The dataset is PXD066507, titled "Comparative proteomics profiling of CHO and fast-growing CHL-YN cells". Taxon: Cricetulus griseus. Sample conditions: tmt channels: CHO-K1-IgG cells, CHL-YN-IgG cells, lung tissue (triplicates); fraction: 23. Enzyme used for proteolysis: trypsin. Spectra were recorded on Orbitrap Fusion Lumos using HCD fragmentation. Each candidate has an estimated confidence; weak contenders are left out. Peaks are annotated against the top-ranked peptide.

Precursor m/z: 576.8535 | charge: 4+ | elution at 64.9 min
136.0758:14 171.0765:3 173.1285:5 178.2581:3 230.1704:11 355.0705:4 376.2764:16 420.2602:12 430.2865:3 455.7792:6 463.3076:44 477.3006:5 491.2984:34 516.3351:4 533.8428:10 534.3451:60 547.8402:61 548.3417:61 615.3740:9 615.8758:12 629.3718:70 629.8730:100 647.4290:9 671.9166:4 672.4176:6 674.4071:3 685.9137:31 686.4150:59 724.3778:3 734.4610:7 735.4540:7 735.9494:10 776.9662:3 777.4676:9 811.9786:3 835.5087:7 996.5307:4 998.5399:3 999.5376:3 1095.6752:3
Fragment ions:
ion	m/z
imm Y	136.0758
whole tag	230.1704
y1	376.2764
b3^2	420.2602
b4^2	455.7792
y2	463.3076
b5^2	491.2984
y3-18	516.3351
y3	534.3451
b6^2	547.8402
b6^2 iso1	548.3417
b7^2	629.3718
b7^2 iso1	629.8730
y4	647.4290
b8^2	685.9137
y5	734.4610
b9^2	735.4540
b9^2 iso1	735.9494
b10-18^2	776.9662
y6	835.5087
Match: [TMT6plex]-HK[TMT6plex]DAAIYLVTSLASK[TMT6plex] - high, 99%
Mods: a TMT 6/10/11-plex tag on the N-terminus, a TMT 6/10/11-plex tag on K2 and a TMT 6/10/11-plex tag on K15; Matched intensity: 79%; Bonds covered: 12 of 14; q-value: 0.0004; Neutral mass: 2303.385 Da